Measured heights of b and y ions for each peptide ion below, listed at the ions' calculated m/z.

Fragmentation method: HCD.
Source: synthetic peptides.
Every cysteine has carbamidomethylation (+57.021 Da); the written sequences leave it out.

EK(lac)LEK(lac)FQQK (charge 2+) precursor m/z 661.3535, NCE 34
147.113 244 y1
275.171 227 y2
330.166 593 b2
403.230 190 y3
443.250 368 b3
550.298 541 y4
572.293 28 b4
750.414 605 y5
772.409 32 b5
879.457 766 y6
992.541 999 y7

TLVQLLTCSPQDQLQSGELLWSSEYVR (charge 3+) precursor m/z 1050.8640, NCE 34
175.119 999 y1
215.139 432 b2
314.207 221 b3
437.251 142 y3
740.357 268 y6
926.437 495 y7
1039.521 204 y8
1338.669 219 y11

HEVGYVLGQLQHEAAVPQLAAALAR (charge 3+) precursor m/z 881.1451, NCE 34
175.119 373 y1
212.103 106 b4++
267.109 447 b2
359.240 43 y3
366.177 102 b3
399.711 23 b7++
423.199 40 b4
430.277 27 y4
455.777 23 y9++
501.314 38 y5
572.352 43 y6
586.262 92 b5
681.352 94 b12++
685.330 90 b6
685.436 37 y7
709.399 58 y14++
745.873 116 b13++
781.392 173 b14++
798.414 88 b7
816.910 171 b15++
866.444 63 b16++
910.547 999 y9
922.510 62 y18++
979.053 42 y19++
983.495 73 b9
1009.615 147 y10
1080.652 185 y11
1096.579 41 b10
1138.629 50 y22++
1151.690 292 y12
1188.163 99 y23++
1224.637 143 b11
1280.732 230 y13
1417.791 175 y14
1545.850 67 y15
1658.934 38 y16

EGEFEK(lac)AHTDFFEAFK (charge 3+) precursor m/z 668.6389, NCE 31
147.113 954 y1
183.113 143 y3++
187.071 476 b2
294.181 691 y2
316.114 242 b3
365.218 441 y3
394.703 22 y6++
432.193 86 b7++
452.216 60 y7++
494.261 199 y4
571.269 410 y9++
592.225 8 b5
606.788 346 y10++
641.329 263 y5
706.846 999 y11++
755.828 9 b12++
771.367 851 y12++
788.398 386 y6
844.901 913 y13++
903.425 240 y7
909.423 135 y14++
937.933 28 y15++
1004.472 439 y8
1101.485 19 b9
1141.531 364 y9
1212.568 217 y10
1412.684 44 y11
1541.727 5 y12

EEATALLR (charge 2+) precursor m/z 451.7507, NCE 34
175.119 999 y1
288.203 178 y2
401.287 152 y3
472.324 293 y4
573.372 177 y5
644.409 238 y6
773.452 107 y7

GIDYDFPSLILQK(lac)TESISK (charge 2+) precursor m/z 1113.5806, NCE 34
147.113 189 y1
171.113 423 b2
234.145 384 y2
286.140 840 b3
347.229 163 y3
434.261 279 y4
563.304 224 y5
564.230 97 b5
664.351 394 y6
711.298 143 b6
864.467 515 y7
992.526 301 y8
1085.070 113 y18++
1218.694 441 y10
1418.810 147 y12
1515.863 999 y13
1662.931 105 y14
1777.958 106 y15

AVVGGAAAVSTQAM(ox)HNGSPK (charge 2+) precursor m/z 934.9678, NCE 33
171.113 708 b2
244.166 366 y2
270.181 161 b3
331.198 126 y3
384.224 162 b5
388.219 151 y4
455.261 334 b6
502.262 209 y5
526.298 440 b7
597.336 357 b8
636.804 91 y12++
639.321 269 y6
696.404 114 b9
707.841 151 y14++
786.356 200 y7
800.381 103 y17++
857.393 184 y8
985.452 118 y9
1086.500 174 y10
1173.532 999 y11
1272.600 455 y12
1343.637 327 y13
1414.674 221 y14
1599.754 161 y17

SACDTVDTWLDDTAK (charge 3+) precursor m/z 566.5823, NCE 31
147.113 249 y1
218.150 161 y2
319.107 130 b3
319.198 224 y3
331.671 45 y6++
424.711 68 y7++
434.134 64 b4
434.225 230 y4
532.748 14 y9++
535.182 172 b5
549.251 996 y5
634.250 33 b6
662.336 999 y6
690.320 14 y12++
749.277 79 b7
848.415 262 y7
850.325 89 b8
949.463 90 y8
1036.404 32 b9
1064.490 118 y9
1264.606 10 y11

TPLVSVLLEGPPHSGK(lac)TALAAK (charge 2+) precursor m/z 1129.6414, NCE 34
147.113 164 y1
199.108 229 b2
218.150 260 y2
289.187 349 y3
312.192 999 b3
402.271 200 y4
411.260 609 b4
498.292 296 b5
597.361 325 b6
710.445 424 b7
918.525 282 y9
1055.584 183 y10
1056.589 255 b21++
1249.690 385 y12
1306.711 521 y13
1435.754 160 y14
1548.838 215 y15